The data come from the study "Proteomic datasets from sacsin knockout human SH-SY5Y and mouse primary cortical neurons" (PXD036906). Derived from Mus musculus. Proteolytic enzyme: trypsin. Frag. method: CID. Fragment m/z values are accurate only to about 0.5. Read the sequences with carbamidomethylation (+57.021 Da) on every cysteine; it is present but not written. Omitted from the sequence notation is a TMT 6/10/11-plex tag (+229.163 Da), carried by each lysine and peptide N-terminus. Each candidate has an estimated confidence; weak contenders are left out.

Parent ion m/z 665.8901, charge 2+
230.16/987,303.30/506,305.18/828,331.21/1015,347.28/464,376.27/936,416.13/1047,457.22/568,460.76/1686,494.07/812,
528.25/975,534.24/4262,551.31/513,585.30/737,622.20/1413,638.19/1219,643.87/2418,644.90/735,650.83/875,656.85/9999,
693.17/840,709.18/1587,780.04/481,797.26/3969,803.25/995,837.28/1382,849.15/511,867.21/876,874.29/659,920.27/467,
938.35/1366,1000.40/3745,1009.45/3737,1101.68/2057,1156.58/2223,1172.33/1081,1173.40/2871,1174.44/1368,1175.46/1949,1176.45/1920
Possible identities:
#1 GGLAGPDGTK - 99%
Monoisotopic mass: 1329.7658 Da; Precursor mass error: -0.1 ppm; Backbone bonds with an ion: 6 of 9; Residues whose order the peaks leave open: G1-G2, P6-D7, G8-T9
Peak assignments:
376.27 → y1
457.22 → b3
494.07 → y8++
528.25 → b4
534.24 → y3
585.30 → b5
656.85 → prec-H2O++
797.26 → b7
803.25 → y6
874.29 → y7